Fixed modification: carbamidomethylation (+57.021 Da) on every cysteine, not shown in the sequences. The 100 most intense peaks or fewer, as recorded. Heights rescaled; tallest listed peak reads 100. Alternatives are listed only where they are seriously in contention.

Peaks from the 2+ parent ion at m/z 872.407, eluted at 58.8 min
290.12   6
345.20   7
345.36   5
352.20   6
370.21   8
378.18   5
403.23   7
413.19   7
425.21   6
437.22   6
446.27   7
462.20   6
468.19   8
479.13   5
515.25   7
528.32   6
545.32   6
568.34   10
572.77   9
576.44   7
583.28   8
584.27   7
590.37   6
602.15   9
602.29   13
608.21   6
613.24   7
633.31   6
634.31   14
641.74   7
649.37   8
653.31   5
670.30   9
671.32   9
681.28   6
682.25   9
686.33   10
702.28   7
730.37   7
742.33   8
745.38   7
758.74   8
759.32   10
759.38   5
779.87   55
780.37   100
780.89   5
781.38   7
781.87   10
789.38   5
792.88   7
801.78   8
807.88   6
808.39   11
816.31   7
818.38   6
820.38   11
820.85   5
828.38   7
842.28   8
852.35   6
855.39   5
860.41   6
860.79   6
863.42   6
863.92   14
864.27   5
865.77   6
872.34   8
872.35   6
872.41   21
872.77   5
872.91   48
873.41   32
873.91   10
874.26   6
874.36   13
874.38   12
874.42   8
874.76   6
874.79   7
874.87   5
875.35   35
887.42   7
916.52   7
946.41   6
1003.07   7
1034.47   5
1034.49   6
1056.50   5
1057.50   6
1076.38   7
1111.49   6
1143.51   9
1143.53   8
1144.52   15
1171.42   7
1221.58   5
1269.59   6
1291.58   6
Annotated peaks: 403.23 y3, 515.25 y4-NH3, 583.28 b6-H2O, 633.31 y5, 670.30 b7-H2O, 759.38 y13 2+, 780.37 y6, 781.38 y6 isotope, 807.88 y14 2+, 863.42 precursor-H2O 2+, 863.92 precursor-NH3 2+, 872.41 precursor 2+, 946.41 b9-H2O, 1056.50 y8, 1057.50 y8 isotope, 1111.49 b10, 1143.53 y9
First choice: EPGLGFSFEFTEQQK, very strong
Modifications: none; Monoisotopic mass: 1742.8152 Da; Bond coverage: 7 of 14; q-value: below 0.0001; Neutral mass: 1742.799 Da; Order taken from the database: G3-F6, F8-E9, T11-E12, Q13-K15

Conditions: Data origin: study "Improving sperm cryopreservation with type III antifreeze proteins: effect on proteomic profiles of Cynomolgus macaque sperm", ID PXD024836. Experimental condition: organism: Macaca fascicularis; material: sperm. Protease used: trypsin. Run on timsTOF Pro.